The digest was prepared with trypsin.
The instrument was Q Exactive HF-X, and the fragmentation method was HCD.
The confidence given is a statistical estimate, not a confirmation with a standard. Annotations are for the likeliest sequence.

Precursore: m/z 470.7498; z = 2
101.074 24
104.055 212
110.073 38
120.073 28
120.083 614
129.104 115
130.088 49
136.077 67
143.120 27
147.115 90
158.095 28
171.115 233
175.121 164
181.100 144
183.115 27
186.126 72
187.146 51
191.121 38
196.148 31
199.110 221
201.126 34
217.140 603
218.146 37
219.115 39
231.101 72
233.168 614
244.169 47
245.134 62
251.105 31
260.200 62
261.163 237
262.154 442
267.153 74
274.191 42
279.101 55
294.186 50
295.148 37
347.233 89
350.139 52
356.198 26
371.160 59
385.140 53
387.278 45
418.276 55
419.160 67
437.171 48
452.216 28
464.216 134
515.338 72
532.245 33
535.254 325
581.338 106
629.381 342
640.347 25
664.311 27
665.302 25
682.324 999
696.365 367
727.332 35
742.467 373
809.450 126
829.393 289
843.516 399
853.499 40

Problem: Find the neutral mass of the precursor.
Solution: Neutral mass: 939.485 Da; formula: (m/z − 1.00728) × 2.

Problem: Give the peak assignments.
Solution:
| m/z | ion |
|---|---|
| 147.12 | y1 +K |
| 260.20 | y2 +L |
| 347.23 | y3 +S |
| 418.28 | y4 +A |
| 581.34 | y5 +Y |
| 696.37 | y6 +D |
| 809.45 | y7 +I |
| 245.13 | b2 +MI |
| 129.10 | y1-H2O |
| 130.09 | y1-NH3 |
| 201.13 | y4-NH3++ |
| 217.14 | a2 |
| 350.14 | int(DYA) |
| 437.17 | int(DYAS) |
| 104.06 | M immonium |
| 136.08 | Y immonium |

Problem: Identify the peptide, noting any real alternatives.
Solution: MIDYASLK
Probability correct: 99%
Looks chimeric with: PTINQLVR, 2+, precursor 470.79. Ions: y1 175.12, b2 199.11, y2 274.19, y3 387.28, y4 515.34, y5 629.38, y6 742.47, y7 843.52